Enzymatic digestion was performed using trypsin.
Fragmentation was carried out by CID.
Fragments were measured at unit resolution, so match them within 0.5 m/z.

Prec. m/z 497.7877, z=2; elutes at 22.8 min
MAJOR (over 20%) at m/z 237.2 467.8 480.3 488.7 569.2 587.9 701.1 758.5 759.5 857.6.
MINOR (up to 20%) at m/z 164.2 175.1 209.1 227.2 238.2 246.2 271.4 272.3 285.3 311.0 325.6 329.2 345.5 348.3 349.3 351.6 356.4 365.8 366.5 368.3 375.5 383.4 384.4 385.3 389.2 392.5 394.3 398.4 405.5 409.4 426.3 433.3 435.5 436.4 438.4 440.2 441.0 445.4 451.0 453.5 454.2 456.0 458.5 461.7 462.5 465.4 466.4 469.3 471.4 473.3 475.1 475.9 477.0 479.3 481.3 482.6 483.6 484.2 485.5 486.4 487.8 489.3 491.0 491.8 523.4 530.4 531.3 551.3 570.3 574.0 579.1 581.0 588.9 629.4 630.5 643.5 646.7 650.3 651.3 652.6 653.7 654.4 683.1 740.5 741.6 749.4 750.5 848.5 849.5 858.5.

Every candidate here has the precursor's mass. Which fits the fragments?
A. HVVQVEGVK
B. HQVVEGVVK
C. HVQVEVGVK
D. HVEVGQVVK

Best fit: D

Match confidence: very high
Assigned peaks: 209.1 a(2) | 237.2 b(2) | 246.2 y(2) | 348.3 b(3)-H2O | 488.7 precursor-H2O++ | 530.4 y(5) | 531.3 y(5) isotope | 629.4 y(6) | 630.5 y(6) isotope | 650.3 b(6) | 651.3 b(6) isotope | 740.5 y(7)-H2O | 741.6 y(7)-H2O isotope | 749.4 b(7) | 750.5 b(7) isotope | 758.5 y(7) | 759.5 y(7) isotope | 848.5 b(8) | 849.5 b(8) isotope | 857.6 y(8) | 858.5 y(8) isotope